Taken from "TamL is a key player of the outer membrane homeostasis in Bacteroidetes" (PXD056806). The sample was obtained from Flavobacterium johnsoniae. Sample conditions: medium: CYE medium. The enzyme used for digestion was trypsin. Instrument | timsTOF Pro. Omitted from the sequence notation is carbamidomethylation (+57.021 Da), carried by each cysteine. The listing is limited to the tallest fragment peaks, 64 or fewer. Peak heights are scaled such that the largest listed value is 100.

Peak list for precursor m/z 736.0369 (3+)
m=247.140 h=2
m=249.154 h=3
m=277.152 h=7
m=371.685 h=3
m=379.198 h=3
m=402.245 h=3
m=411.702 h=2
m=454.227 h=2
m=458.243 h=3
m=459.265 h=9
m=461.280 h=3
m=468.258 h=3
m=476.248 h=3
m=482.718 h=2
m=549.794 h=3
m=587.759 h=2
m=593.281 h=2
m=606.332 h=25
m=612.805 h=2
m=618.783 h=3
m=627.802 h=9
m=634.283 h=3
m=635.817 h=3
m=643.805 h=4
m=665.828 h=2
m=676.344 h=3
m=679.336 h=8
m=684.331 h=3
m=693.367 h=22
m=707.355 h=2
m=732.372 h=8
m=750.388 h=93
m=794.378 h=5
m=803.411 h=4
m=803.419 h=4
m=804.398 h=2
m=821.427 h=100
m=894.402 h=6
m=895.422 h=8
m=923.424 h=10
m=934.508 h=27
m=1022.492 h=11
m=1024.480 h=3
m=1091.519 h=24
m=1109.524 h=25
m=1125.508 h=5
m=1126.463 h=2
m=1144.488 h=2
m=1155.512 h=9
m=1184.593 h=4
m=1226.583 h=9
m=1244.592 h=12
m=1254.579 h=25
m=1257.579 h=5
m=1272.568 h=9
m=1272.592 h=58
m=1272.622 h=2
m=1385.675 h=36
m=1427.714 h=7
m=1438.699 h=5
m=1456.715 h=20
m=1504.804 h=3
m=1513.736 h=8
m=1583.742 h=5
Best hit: KPYSGFGGEVSYLAGSFGLNR
ID confidence: 50%
Lower-ranked matches: KPYSGFGGEVSYIAGSFGLNR [50%]
Measured neutral mass: 2205.089 Da
Marked peaks, assuming the first: int. YL 277.152, y3+ 402.245, b4-H2O+ 458.243, y4+ 459.265, b4+ 476.248, y5+ 606.332, b12-H2O++ 627.802, y6-NH3+ 676.344, b13-H2O++ 684.331, y6+ 693.367, y7-H2O+ 732.372, y7+ 750.388, b8+ 794.378, y8-H2O+ 803.419, y8-NH3+ 804.398, y8+ 821.427, b18-NH3++ 894.402, b9+ 923.424, y9+ 934.508, b10+ 1022.492, b11-H2O+ 1091.519, b11+ 1109.524, y11+ 1184.593, a12+ 1244.592, b12-H2O+ 1254.579, b12+ 1272.592, b13+ 1385.675, b14-H2O+ 1438.699, b14+ 1456.715, b15+ 1513.736, b16-NH3+ 1583.742